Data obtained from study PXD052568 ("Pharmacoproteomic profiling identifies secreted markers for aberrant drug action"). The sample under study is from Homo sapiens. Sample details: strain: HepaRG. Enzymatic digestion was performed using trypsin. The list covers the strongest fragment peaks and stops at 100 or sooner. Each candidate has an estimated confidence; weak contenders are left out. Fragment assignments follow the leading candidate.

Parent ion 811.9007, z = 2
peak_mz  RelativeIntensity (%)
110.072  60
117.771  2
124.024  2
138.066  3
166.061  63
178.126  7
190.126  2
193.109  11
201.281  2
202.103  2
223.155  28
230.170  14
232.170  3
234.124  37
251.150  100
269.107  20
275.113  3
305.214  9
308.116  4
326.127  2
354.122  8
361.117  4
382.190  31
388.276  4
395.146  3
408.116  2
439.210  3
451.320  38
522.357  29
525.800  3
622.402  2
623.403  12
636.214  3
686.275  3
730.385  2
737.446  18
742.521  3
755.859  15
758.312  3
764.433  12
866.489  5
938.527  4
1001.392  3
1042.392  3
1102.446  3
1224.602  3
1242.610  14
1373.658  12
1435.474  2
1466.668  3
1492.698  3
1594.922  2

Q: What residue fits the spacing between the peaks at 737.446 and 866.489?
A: The gap equals 129.043 and corresponds to glutamate (E), which has a residue mass of 129.043.

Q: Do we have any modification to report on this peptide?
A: Yes. Modification list: carbamidomethylation on C6 and a TMTpro tag on K12.

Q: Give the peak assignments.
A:
- y1 +K[TMTpro], 451.320
- y2 +A, 522.357
- y3 +T, 623.403
- y4 +N, 737.446
- y5 +E, 866.489
- b2 +IH, 251.150
- b3 +M, 382.190
- b4 +G, 439.210
- b6 +SC[Carbamidomethyl], 686.275
- a2, 223.155
- int(HM), 269.107
- int(HMG), 326.127
- int(C[Carbamidomethyl]AE), 361.117
- immonium H, 110.072
- intact tag, 305.214

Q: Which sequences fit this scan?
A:
1. IHMGSC[Carbamidomethyl]AENTAK[TMTpro]	very strong, 99%

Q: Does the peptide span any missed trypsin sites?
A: It has none.

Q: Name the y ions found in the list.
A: y1, y2, y3, y4 and y5.

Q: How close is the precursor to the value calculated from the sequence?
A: The calculated m/z comes out at 811.9011, for an error of -0.5 ppm.

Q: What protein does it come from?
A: Acetyl-CoA acetyltransferase, mitochondrial (ACAT1, P24752), residues 191 to 202.